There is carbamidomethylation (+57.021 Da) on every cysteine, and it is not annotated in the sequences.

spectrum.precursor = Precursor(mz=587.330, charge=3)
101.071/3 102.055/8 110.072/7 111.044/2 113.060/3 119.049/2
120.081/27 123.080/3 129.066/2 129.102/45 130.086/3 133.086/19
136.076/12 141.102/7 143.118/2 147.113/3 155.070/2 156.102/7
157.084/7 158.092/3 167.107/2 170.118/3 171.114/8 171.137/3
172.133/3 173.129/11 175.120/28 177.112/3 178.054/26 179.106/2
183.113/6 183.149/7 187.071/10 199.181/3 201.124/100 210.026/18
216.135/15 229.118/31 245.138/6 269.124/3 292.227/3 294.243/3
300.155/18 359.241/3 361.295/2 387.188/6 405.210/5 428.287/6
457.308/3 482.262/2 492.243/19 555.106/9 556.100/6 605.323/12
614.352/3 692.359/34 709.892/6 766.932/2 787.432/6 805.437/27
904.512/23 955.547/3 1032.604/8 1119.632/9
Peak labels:
  175.12 y1
  405.21 y3
  492.24 y4
  605.32 y5
  692.36 y6
  805.44 y7
  904.51 y8
  1032.60 y9
  1119.63 y10
  709.89 y13++
  229.12 b2
  955.55 b9
  158.09 y1-NH3
  787.43 y7-H2O
  201.12 a2
  143.12 internal LG-CO
  171.11 internal LG
  187.07 internal GE
  216.14 internal SK
  300.16 internal LGE
  387.19 internal GELS
  428.29 internal LSKV
  102.06 imm. E
Matches: {"DLLGELSKVLSISTER": "99%"}
Share of listed intensity explained: 57%
Species: Homo sapiens
Neutral mass: 1758.968 Da

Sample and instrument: Taxonomy: Homo sapiens. Recorded for this sample: material: peripheral blood mononuclear cells; treatment: inflammatory stimulation plus dexamethasone; extract: nuclear proteins; method: Q Exactive LC-MS/MS. The peptides come from proteins digested with trypsin. Ion dissociation was performed by HCD.